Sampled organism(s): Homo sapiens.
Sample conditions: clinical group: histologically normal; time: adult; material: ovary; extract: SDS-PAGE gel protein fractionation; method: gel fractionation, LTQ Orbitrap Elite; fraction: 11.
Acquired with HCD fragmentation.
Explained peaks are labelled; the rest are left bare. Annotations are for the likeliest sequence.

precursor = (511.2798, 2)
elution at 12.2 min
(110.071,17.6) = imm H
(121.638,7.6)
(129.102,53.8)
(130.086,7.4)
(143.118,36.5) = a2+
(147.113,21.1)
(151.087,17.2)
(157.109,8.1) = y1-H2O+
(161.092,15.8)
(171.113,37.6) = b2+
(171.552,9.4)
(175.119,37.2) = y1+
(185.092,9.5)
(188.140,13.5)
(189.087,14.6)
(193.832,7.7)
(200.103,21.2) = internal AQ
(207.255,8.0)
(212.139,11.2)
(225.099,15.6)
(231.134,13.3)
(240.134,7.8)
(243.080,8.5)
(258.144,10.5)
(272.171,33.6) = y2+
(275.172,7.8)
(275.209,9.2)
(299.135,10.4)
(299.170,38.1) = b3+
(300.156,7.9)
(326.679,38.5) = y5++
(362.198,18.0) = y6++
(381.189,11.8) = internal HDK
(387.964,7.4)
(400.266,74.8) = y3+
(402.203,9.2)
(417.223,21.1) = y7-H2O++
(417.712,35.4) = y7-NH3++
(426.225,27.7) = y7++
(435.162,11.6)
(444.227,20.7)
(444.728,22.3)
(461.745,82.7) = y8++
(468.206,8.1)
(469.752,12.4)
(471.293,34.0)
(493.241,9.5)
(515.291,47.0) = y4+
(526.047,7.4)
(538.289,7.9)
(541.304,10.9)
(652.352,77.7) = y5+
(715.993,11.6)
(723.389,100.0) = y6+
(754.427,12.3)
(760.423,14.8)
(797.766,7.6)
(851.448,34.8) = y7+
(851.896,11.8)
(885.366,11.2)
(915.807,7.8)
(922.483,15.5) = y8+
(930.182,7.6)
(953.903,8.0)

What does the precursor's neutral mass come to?
Result 1020.545 Da; calc: (m/z − 1.00728) × 2.

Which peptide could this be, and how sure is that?
1. VAQAHDKPR: 99%

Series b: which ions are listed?
b2 and b3.

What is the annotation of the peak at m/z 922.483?
The peak at m/z 922.483 belongs to y8+, i.e. the last 8 residues (AQAHDKPR), charge 1+.

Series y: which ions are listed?
y1, y2, y3, y4, y5, y6, y7 and y8.